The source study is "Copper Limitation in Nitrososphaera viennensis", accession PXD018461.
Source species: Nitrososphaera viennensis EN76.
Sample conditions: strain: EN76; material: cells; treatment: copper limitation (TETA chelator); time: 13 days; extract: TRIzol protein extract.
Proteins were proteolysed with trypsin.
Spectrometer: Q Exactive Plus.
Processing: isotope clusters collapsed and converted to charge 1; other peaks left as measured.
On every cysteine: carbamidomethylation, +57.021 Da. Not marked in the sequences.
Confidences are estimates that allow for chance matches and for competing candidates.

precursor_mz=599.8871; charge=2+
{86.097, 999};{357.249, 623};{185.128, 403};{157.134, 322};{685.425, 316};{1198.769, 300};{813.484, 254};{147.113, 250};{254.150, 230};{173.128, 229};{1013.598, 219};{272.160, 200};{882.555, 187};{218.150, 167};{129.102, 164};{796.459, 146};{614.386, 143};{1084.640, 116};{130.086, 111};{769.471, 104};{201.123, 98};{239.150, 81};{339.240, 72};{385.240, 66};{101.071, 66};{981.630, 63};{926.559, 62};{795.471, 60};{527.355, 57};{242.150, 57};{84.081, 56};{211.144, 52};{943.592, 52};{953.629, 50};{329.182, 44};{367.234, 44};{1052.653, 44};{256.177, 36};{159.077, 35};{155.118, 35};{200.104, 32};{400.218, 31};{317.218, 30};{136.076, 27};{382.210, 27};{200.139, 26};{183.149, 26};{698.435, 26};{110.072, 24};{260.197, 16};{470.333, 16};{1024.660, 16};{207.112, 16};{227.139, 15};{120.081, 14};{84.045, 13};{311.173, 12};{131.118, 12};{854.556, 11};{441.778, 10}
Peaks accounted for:
y1 147.113
y2 218.150
y3 317.218
y9 943.592
b2 256.177
b6 698.435
b7 769.471
b7 2+ 385.240
b8 882.555
b8 2+ 441.778
b9 981.630
b10 1052.653
y1-H2O 129.102
y1-NH3 130.086
y2-H2O 200.139
y2-NH3 201.123
b2-NH3 239.150
a8 854.556
a9 953.629
a10 1024.660
p 1198.769
immonium K-NH3 84.081
immonium L/I 86.097
immonium F 120.081
Sequence: VRPFVVALVAK (near certain, 99%)
Theoretical neutral mass: 1197.7598 Da; Precursor error: -0.1 ppm; Bond coverage: 6 of 10; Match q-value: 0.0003; Protein match: phenylalanine--tRNA ligase (pheT, A0A060HFR5); Location: 95-105; Protein's organism: Nitrososphaera viennensis; Neutral mass: 1197.760 Da; Residues the ladder does not order: V1-R2, P3-V6